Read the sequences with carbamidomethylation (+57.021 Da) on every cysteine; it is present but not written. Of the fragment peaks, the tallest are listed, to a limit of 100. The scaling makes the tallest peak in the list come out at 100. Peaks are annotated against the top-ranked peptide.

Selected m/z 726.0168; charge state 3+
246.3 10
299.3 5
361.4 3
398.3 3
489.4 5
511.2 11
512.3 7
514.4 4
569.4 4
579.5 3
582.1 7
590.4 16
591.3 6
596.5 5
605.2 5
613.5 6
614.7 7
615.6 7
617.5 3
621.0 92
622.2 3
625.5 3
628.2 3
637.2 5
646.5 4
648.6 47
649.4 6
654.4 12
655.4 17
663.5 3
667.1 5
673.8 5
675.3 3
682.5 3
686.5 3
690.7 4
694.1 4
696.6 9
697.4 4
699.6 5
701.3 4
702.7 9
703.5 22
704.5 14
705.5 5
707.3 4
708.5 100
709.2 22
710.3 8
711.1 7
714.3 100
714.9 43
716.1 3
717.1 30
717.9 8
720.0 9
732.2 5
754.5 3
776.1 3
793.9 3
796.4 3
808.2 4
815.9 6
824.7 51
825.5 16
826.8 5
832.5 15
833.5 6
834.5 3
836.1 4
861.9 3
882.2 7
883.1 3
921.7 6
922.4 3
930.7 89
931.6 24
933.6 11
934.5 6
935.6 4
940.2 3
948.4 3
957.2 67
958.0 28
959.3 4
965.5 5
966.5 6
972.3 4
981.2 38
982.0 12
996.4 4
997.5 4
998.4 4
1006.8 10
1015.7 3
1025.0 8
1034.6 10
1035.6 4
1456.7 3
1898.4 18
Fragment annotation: y_2 (246.3), y_3 (361.4), y_4 (489.4), y_5 (590.4), y_6 (703.5), y_7 (832.5), y_8 (933.6), y_9 (1034.6), y_10^2 (582.1), y_11^2 (646.5), y_16^2 (824.7), y_17^2 (882.2), y_18^2 (930.7), y_18^3 (621.0), y_19^2 (981.2), y_19^3 (654.4), b_7 (714.3), b_16^2 (793.9), b_5-18 (511.2), b_15-17 (1456.7), b_19-18^2 (957.2), b_20-18^2 (1006.8), parent-18^3 (720.0), y_5 isotope (591.3), y_7 isotope (833.5), y_8 isotope (934.5), y_9 isotope (1035.6)
Plausible peptides: {"QSTPDGQGGGEKTTEITQDVK": "confident"}
PTMs: none | Molecular formula: C88H146N26O38 | Calculated mass: 2175.0291 Da | Mass error: -0.3 ppm | Backbone bonds with an ion: 15 of 20 | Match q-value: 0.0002 | Protein: Uncharacterized protein (CGI_10002918, K1QSH9) | Organism: Magallana gigas | Observed mass: 2175.029 Da

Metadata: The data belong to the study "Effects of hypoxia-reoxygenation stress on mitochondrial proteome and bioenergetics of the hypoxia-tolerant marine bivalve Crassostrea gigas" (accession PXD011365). The sample was prepared from Magallana gigas. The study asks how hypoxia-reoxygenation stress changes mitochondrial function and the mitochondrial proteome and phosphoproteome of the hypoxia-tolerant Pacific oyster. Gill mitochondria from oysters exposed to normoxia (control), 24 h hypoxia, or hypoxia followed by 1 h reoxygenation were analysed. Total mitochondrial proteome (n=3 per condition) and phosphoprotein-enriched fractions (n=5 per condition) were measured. The sample: material: gill mitochondria; extract: phosphoprotein-enriched mitochondrial proteins. Proteolysis: trypsin. Fragments were measured at unit resolution, so match them within 0.5 m/z.